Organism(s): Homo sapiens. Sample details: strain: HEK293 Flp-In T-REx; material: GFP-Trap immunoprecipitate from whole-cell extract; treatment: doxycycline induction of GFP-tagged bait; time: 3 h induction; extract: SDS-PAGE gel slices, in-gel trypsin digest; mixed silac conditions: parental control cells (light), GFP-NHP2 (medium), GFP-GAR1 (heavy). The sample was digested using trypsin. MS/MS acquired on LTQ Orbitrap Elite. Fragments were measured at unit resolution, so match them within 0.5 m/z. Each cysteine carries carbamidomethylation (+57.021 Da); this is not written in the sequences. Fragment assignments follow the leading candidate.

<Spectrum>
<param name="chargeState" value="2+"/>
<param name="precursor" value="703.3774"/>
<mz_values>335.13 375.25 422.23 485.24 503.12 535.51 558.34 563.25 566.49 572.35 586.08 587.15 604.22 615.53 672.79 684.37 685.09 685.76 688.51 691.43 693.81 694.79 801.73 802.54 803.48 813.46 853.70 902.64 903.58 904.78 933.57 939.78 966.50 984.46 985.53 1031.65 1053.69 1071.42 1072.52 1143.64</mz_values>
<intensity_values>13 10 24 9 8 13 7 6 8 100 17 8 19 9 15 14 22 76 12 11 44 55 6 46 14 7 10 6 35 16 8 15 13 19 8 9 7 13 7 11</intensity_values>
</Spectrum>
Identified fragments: y3 +PSK[+4.0251] 335.13, y4 +S 422.23, y5 +L 535.51, y8 +PAV 802.54, y9 +T 903.58, y10 +Q 1031.65, b4 375.25, b5 +Q 503.12, b6 +T 604.22, b10 984.46, b11 +S 1071.42, y12-H2O 2+ 615.53, b5-H2O 485.24, b6-H2O 586.08, b7-NH3 684.37, b10-H2O 966.50, b11-H2O 1053.69, precursor-H2O 2+ 694.79, y8 iso1 803.48, y9 iso1 904.78, b10 iso1 985.53, b11 iso1 1072.52
Hits:
1. GTDTQTPAVLSPSK[+4.0251] (99%)
Modifications: a SILAC label on K14 | Elemental formula: C59H96[2H]4N16O23 | Bonds covered: 6 of 13 | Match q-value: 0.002 | Source protein: 28S rRNA (cytosine(4447)-C(5))-methyltransferase (NOP2, P46087) | Species: Homo sapiens | Precursor neutral mass: 1404.740 Da | Residues whose order the peaks leave open: G1-T4, P7-V9, P12-K14